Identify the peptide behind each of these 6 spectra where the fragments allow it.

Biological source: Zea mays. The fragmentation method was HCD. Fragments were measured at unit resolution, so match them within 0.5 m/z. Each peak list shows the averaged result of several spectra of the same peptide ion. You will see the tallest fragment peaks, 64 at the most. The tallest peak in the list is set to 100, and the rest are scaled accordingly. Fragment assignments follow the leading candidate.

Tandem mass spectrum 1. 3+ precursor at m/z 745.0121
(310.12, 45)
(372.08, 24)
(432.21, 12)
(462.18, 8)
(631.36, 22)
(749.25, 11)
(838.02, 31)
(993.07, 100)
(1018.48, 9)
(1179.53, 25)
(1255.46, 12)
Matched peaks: 310.12 y2 | 749.25 y12 2+ | 993.07 y16 2+ | 1179.53 b10
Candidates:
* TFDMIEEIAEKEDKEDYK: weak, 60%

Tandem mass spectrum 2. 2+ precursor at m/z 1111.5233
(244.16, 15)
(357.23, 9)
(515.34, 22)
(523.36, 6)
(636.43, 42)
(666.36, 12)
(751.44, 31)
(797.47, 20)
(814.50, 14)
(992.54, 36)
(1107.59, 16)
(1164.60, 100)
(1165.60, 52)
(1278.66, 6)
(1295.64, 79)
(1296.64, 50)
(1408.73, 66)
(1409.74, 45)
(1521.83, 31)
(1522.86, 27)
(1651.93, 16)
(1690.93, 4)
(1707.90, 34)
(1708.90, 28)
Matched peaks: 636.43 y5 | 751.44 y6 | 992.54 y8 | 1107.59 y9 | 1164.60 y10 | 1295.64 y11 | 1408.73 y12 | 1521.83 y13 | 1707.90 y15 | 515.34 b5 | 814.50 b8 | 1278.66 y11-NH3 | 1690.93 y15-NH3 | 797.47 b8-NH3 | 1165.60 y10 13C | 1296.64 y11 13C | 1409.74 y12 13C | 1522.86 y13 13C | 1708.90 y15 13C
Candidates:
* SAENLGEILMGDQIDNSPYR: strong, 90%
Modifications: none; Intensity explained: 93%

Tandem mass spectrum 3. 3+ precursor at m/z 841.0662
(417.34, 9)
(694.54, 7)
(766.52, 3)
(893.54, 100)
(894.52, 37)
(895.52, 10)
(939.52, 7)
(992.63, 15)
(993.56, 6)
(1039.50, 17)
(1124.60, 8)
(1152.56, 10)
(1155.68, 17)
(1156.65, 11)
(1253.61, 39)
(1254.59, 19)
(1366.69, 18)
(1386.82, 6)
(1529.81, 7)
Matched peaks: 417.34 y4 | 893.54 y8 | 992.63 y9 | 1155.68 y10 | 939.52 b9 | 1124.60 b12 | 1253.61 b13 | 1366.69 b14 | 1529.81 b15 | 1039.50 a11 | 894.52 y8 13C | 1156.65 y10 13C | 1254.59 b13 13C
Candidates:
* TISGEQHGEAGGEIYVPESYAAQK: strong, 90%
Modifications: none; Intensity explained: 88%

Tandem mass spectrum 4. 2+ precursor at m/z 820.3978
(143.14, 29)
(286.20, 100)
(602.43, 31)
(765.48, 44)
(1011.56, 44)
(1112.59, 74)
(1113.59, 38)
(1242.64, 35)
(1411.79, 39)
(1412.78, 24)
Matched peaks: 602.43 y5 | 765.48 y6 | 1011.56 y8 | 1112.59 y9 | 1411.79 y12 | 286.20 b3 | 1113.59 y9 13C | 1412.78 y12 13C
Candidates:
* VEGLETMDYLDNLK: strong, 90%
Modifications: none; Intensity explained: 86%

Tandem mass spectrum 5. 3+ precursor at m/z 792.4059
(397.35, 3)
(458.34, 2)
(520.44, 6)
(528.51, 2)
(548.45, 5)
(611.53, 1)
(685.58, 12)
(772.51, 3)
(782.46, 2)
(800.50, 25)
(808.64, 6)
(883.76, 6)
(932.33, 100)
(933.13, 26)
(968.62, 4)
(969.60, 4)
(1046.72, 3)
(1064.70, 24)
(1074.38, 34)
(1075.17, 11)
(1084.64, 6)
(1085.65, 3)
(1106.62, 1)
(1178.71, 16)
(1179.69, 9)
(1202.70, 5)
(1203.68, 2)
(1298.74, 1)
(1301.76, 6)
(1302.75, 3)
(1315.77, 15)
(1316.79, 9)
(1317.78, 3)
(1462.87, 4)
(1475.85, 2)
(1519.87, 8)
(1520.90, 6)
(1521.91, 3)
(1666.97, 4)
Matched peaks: 808.64 y7 | 1178.71 y11 | 1315.77 y12 | 1462.87 y13 | 1519.87 y14 | 1666.97 y15 | 883.76 y16 2+ | 932.33 y17 2+ | 1074.38 y20 2+ | 458.34 y4-NH3 | 1046.72 y10-NH3 | 1316.79 y12 13C | 1520.90 y14 13C
Candidates:
* VEGNLPVFGFHDPASFVSSIQK: strong, 90%
Modifications: none; Intensity explained: 55%

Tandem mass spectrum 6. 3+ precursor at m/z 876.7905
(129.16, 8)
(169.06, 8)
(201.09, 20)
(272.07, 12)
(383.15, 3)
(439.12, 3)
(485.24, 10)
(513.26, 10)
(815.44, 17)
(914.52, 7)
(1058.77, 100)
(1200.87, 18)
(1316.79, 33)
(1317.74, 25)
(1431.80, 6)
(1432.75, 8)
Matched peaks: 272.07 y2 | 815.44 y7 | 914.52 y8 | 1316.79 y12 | 1431.80 y13 | 1058.77 y19 2+ | 1200.87 y22 2+ | 513.26 b5 | 201.09 a2 | 485.24 a5 | 1317.74 y12 13C
Candidates:
* VEGNLPVFGFHDPASFVSSIQKPR: strong, 90%
Modifications: none; Intensity explained: 90%